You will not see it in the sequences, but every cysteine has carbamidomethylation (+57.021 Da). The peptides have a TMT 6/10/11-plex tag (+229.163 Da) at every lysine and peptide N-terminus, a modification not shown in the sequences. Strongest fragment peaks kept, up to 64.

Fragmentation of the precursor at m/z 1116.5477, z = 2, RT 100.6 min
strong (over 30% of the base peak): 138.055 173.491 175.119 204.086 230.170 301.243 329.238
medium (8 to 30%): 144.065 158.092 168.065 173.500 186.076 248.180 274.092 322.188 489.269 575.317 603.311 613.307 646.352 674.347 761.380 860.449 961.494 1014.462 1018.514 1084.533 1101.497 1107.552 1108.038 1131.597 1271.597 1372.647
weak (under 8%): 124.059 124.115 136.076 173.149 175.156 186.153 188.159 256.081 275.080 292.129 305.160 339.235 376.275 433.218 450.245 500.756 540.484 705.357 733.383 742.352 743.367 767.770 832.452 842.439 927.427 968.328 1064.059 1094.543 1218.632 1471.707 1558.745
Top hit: VCNASVTGLSSGQEYQFR
Conf.: almost certain
Other candidates: none
Molecular formula: C92[13C]4H151N26[15N]O32S
Monoisotopic mass: 2231.0844 Da
Precursor mass error: -1.6 ppm
Explained intensity: 65%
Neutral mass: 2231.081 Da
Annotated peaks: 136.076 -> Imm-Y; 158.092 -> y(1)-NH3; 175.119 -> y(1); 230.170 -> intact tag; 275.080 -> internal-CN; 292.129 -> internal-YQ; 301.243 -> a(1); 305.160 -> y(2)-NH3; 322.188 -> y(2); 329.238 -> b(1); 433.218 -> y(3)-NH3; 450.245 -> y(3); 489.269 -> b(2); 575.317 -> a(3); 603.311 -> b(3); 613.307 -> y(4); 646.352 -> a(4); 674.347 -> b(4); 733.383 -> a(5); 742.352 -> y(5); 743.367 -> b(5)-H2O; 761.380 -> b(5); 832.452 -> a(6); 842.439 -> b(6)-H2O; 860.449 -> b(6); 927.427 -> y(7); 961.494 -> b(7); 1014.462 -> y(8); 1018.514 -> b(8); 1101.497 -> y(9); 1107.552 -> p-H2O²⁺; 1108.038 -> p-NH3²⁺; 1131.597 -> b(9); 1218.632 -> b(10); 1271.597 -> y(11); 1372.647 -> y(12); 1471.707 -> y(13); 1558.745 -> y(14)

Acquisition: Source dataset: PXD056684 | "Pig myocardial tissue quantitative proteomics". In terms of species, the sample is from Sus scrofa domesticus. Sample details: strain: Large White; material: myocardial tissue. The digesting enzyme was trypsin. Mass spectrometer Orbitrap Fusion, fragmentation HCD.